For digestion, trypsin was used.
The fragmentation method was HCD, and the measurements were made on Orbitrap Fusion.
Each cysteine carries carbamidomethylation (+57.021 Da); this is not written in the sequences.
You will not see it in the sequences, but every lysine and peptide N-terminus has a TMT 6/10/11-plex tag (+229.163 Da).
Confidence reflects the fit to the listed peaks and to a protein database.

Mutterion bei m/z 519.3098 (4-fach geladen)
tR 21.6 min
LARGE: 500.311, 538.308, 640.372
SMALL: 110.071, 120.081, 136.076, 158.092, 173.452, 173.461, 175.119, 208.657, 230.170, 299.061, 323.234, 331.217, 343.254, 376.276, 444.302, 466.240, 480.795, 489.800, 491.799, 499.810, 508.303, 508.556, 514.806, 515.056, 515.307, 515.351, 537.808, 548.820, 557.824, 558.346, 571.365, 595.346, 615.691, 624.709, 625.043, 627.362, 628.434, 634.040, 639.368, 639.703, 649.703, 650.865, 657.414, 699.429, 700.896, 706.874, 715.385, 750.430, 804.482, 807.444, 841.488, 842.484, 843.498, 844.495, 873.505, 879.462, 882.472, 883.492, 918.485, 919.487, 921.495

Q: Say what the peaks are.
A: 120.081 F immonium; 158.092 y1-NH3; 175.119 y1; 230.170 intact tag; 323.234 y3²⁺; 331.217 b1; 444.302 b2; 480.795 b6²⁺; 491.799 y6-NH3²⁺; 500.311 y6²⁺; 514.806 parent-H2O⁴⁺; 515.056 parent-NH3⁴⁺; 515.307 parent-NH3⁴⁺ iso1; 515.351 y2-NH3; 538.308 b7²⁺; 548.820 y7-H2O²⁺; 557.824 y7²⁺; 558.346 b3; 627.362 y8-NH3²⁺; 628.434 y3-NH3; 634.040 b12³⁺; 650.865 b9²⁺; 657.414 b4; 700.896 y9-NH3²⁺; 706.874 b10-NH3²⁺; 715.385 b10²⁺; 750.430 y10-NH3²⁺; 804.482 b5; 807.444 y11-NH3²⁺

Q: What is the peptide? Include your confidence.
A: TINVFRDPQEIKR 99%